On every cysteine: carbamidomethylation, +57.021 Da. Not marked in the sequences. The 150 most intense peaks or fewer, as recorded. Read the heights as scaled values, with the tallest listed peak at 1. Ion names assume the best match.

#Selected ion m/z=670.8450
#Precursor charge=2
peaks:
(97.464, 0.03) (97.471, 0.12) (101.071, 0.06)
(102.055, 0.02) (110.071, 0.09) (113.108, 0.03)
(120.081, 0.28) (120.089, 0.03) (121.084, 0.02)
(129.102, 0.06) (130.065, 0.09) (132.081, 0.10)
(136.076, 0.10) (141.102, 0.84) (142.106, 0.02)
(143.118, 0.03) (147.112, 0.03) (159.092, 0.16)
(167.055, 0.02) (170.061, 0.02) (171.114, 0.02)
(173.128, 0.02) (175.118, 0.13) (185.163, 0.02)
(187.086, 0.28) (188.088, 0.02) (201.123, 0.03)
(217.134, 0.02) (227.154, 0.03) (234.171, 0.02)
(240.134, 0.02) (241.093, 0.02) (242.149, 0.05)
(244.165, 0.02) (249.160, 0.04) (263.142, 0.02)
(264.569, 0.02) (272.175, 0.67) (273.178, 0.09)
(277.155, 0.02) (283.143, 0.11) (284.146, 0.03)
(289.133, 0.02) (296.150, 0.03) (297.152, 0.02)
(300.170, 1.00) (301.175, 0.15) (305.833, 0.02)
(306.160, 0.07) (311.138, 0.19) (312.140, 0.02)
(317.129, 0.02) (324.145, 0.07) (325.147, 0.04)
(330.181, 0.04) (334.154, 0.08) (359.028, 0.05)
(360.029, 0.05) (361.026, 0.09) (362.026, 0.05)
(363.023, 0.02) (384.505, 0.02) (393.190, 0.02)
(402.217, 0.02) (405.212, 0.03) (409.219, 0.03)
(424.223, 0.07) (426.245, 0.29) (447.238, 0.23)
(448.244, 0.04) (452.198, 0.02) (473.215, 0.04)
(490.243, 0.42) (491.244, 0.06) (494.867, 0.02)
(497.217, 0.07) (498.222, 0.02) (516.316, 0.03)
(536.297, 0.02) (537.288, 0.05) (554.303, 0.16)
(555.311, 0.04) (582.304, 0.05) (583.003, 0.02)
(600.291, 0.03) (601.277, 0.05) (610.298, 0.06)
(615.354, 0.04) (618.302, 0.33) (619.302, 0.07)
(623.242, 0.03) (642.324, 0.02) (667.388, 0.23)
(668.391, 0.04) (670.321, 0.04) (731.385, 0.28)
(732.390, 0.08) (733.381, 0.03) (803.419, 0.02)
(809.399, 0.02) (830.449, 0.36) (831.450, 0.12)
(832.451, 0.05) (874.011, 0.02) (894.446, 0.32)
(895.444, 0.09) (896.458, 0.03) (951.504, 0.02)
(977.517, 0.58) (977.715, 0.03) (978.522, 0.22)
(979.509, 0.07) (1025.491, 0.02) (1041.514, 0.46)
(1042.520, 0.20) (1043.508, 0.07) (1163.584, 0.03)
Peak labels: y(1) +R = 175.118 | y(3) +AM[Oxidation] = 393.190 | y(4) +P = 490.243 | y(5) +Q = 618.302 | y(6) +I = 731.385 | y(7) +Y = 894.446 | y(8) +F = 1041.514 | b(2) +LW = 300.170 | b(3) +F = 447.238 | b(4) +Y = 610.298 | y(4)-CH4SO = 426.245 | y(4)-NH3 = 473.215 | y(5)-CH4SO = 554.303 | y(5)-NH3 = 601.277 | y(6)-CH4SO = 667.388 | y(7)-CH4SO = 830.449 | y(8)-CH4SO = 977.517 | y(9)-CH4SO = 1163.584 | a(2) = 272.175 | a(4) = 582.304 | internal-IQ = 242.149 | internal-YI-CO = 249.160 | internal-YI = 277.155 | internal-FY-CO = 283.143 | internal-QPA = 297.152 | internal-WF-CO = 306.160 | internal-FY = 311.138 | internal-WF = 334.154 | internal-YIQ = 405.212 | internal-FYI = 424.223 | internal-WFY = 497.217 | imm. Q = 101.071 | imm. F = 120.081 | imm. Y = 136.076 | imm. W = 159.092 | imm. F M+1 = 121.084 | a(2) M+1 = 273.178 | internal-FY-CO M+1 = 284.146 | b(2) M+1 = 301.175 | internal-FY M+1 = 312.140 | b(3) M+1 = 448.244 | y(4) M+1 = 491.244 | internal-WFY M+1 = 498.222 | y(5)-CH4SO M+1 = 555.311 | y(5) M+1 = 619.302 | y(6)-CH4SO M+1 = 668.391 | y(6) M+1 = 732.390 | y(6) M+2 = 733.381 | y(7)-CH4SO M+1 = 831.450 | y(7)-CH4SO M+2 = 832.451 | y(7) M+1 = 895.444 | y(7) M+2 = 896.458 | y(8)-CH4SO M+1 = 978.522 | y(8)-CH4SO M+2 = 979.509 | y(8) M+1 = 1042.520 | y(8) M+2 = 1043.508
Top hit: LWFYIQPAM[Oxidation]R (firm, 99%)
Elemental formula: C65H93N15O14S
Theoretical neutral mass: 1339.6747 Da
Error: +0.5 ppm
Bond coverage: 7 of 9
Protein: Gamma-tubulin complex component 2 (TUBGCP2, Q9BSJ2)
Protein positions: 324-333
Residues the ladder does not order: L1-W2, A8-M9

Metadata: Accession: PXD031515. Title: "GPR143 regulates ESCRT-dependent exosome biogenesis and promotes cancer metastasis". Species: Homo sapiens. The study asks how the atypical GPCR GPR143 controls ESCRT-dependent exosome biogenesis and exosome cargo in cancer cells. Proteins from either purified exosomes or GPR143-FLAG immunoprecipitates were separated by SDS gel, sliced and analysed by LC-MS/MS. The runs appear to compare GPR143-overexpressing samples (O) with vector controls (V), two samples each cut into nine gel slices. Tandem mass spectra were obtained on Q Exactive.